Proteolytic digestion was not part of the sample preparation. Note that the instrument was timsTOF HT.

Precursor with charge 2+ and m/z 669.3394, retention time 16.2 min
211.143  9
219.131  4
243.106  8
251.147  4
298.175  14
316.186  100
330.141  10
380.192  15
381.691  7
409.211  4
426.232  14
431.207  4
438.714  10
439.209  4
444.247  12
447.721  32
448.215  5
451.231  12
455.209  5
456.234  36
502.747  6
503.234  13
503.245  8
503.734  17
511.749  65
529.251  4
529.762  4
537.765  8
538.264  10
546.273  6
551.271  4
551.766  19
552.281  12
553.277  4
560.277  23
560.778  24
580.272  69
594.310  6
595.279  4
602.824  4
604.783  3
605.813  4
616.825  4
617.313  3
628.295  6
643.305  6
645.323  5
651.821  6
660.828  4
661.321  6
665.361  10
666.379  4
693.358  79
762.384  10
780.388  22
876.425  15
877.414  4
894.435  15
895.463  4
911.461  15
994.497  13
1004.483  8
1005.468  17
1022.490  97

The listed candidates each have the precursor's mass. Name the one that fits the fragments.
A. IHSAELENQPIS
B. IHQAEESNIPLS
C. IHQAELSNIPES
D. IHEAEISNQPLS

The answer is D, IHEAEISNQPLS. Matching b and y ions: 12 for A, 8 for B, 2 for C and 16 for D.

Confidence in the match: 99%
Peak annotations: internal PL = 211.143, y2 = 219.131, b2 = 251.147, y3-H2O = 298.175, y3 = 316.186, internal SNQ = 330.141, b3 = 380.192, b7-H2O^2 = 381.691, y4-H2O = 426.232, b8-H2O^2 = 438.714, b8-NH3^2 = 439.209, y4 = 444.247, b8^2 = 447.721, b4 = 451.231, b9-H2O^2 = 502.747, b9-NH3^2 = 503.234, b9^2 = 511.749, b10-H2O^2 = 551.271, b10-NH3^2 = 551.766, a5 = 552.281, b10^2 = 560.277, b10^2+i = 560.778, b5 = 580.272, b11^2 = 616.825, y6-NH3 = 628.295, y6 = 645.323, precursor-NH3^2 = 660.828, a6 = 665.361, b6 = 693.358, b7-H2O = 762.384, b7 = 780.388, b8-H2O = 876.425, b8-NH3 = 877.414, b8 = 894.435, a9 = 994.497, b9-H2O = 1004.483, b9-NH3 = 1005.468, b9 = 1022.490